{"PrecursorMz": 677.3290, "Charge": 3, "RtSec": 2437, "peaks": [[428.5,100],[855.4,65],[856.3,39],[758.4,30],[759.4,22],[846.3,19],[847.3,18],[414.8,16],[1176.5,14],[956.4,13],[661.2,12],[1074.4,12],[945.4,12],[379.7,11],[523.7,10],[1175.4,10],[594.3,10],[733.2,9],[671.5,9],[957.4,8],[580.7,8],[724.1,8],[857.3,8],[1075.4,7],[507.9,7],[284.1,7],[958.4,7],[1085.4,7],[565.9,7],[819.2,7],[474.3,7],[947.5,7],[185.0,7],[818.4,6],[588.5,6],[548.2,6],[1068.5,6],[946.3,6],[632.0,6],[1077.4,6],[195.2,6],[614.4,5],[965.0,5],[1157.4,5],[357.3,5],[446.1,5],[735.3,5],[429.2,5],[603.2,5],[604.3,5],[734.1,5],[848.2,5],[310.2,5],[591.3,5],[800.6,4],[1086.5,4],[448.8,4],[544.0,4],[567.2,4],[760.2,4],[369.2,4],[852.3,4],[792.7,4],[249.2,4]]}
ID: KDSDWTLVETPPGEEQAK (confidence 99%)
Modifications: none
Monoisotopic mass: 2028.9640 Da
Precursor mass error: +0.6 ppm
Share of listed intensity explained: 59%
Bond coverage: 8 of 17
Precursor neutral mass: 2028.965 Da
Order taken from the database: K1-D4, W5-T6, G13-K18
Assignments:
379.7: y7^2
414.8: b7-18^2
428.5: y8^2
446.1: b4
661.2: y6
671.5: precursor-18^3
733.2: b6
734.1: b6 isotope
758.4: y7
792.7: y14^2
846.3: b7
855.4: y8
856.3: y8 isotope
945.4: b8
946.3: b8 isotope
956.4: y9
957.4: y9 isotope
1074.4: b9
1075.4: b9 isotope
1085.4: y10
1086.5: y10 isotope
1175.4: b10

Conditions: Sampled organism(s): Homo sapiens. Proteins were proteolysed with trypsin. Instrument: Orbitrap Fusion Lumos, HCD. Expect fragment mass errors of up to 0.5 m/z.